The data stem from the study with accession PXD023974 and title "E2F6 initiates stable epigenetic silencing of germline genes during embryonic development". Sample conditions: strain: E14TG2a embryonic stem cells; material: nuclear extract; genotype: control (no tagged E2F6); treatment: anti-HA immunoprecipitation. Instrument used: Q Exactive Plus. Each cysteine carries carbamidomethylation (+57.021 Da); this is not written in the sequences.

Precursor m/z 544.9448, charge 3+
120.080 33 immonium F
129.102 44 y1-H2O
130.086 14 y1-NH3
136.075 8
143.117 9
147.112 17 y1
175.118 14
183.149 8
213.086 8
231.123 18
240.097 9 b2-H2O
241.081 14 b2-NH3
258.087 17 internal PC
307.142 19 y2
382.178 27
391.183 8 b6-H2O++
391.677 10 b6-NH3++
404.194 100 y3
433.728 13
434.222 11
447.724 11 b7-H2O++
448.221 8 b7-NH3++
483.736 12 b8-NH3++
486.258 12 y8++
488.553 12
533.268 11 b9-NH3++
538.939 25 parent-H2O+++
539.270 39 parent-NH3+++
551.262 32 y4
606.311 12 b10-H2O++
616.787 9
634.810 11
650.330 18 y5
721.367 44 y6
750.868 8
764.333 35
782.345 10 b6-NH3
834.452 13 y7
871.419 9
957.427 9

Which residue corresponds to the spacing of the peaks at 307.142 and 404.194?
The separation is 97.052, consistent with proline (P) at residue mass 97.053.

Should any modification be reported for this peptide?
No modifications to list.

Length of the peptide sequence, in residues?
It contains 13 residues.

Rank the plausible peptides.
QEEFKHIAVFPCK, probability 99%

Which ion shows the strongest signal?
m/z 404.194 is labelled y3, which refers to the last 3 residues (PCK), charge 1+.

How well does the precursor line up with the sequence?
Since the calculated m/z is 544.9449, the error works out to -0.3 ppm.

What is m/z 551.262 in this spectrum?
Assignment for m/z 551.262: y4, i.e. the last 4 residues (FPCK), charge 1+.

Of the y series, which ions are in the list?
y1, y2, y3, y4, y5, y6, y7 and y8.